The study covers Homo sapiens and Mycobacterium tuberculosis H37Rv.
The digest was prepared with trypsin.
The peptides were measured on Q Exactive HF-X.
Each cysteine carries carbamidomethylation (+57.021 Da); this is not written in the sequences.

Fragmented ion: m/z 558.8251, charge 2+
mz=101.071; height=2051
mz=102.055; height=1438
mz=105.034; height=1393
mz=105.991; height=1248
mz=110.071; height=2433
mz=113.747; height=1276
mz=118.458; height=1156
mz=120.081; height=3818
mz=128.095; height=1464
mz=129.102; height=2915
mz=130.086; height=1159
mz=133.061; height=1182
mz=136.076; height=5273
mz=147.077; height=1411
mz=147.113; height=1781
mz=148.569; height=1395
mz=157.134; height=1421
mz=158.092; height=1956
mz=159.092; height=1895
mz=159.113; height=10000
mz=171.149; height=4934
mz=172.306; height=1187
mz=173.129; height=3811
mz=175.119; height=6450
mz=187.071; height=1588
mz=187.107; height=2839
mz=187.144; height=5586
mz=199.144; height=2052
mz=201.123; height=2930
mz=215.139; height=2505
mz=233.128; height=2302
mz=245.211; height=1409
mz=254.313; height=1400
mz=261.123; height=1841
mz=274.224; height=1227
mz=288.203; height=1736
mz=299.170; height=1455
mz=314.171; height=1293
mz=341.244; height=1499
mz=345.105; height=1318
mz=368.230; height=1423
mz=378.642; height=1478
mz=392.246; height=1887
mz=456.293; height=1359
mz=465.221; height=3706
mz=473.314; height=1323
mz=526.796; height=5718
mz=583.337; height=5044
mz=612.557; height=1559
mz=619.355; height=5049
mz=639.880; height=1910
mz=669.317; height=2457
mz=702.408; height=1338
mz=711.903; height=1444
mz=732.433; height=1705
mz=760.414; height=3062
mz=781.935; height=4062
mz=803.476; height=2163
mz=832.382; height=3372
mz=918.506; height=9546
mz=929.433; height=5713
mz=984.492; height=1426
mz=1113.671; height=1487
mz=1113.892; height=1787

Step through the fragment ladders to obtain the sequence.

The uncharged mass of the precursor at m/z 558.8251 (2+) is 1115.636 Da.

y series (read from the C-terminus; start 19.018, water plus a proton):
y1 175.119: +156.101 = R
y2 288.203: +113.084 = L/I
y4 456.293: +168.090 = a gap, perhaps A + P
y5 619.355: +163.062 = Y
y6 732.433: +113.078 = L/I
y7 803.476: +71.043 = A
y8 918.506: +115.030 = D
What is left from the last y ion to MH+: 198.14 = a mass that would fit V + V

From the N-terminus, the b series, with one proton (1.007) as its origin:
b2 199.144: +198.137 = a mass that would fit V + V
b3 314.171: +115.027 = D

These steps get as far as [198.137 Da]DALY[168.090 Da]LR, leaving the gaps open. I and L are not distinguished.

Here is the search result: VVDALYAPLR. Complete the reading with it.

VV accounts for the 198.137 gap (calc. 198.137).
AP accounts for the 168.090 gap (calc. 168.090).
Total: 1115.634 Da calculated, 1115.636 Da from the precursor.

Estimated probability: 0.99
Marked peaks:
  175.119 y1 +R
  288.203 y2 +L
  456.293 y4 +AP
  619.355 y5 +Y
  732.433 y6 +L
  803.476 y7 +A
  918.506 y8 +D
  199.144 b2 +VV
  314.171 b3 +D
  158.092 y1-NH3
  368.230 y3-NH3
  171.149 a2
  136.076 imm. Y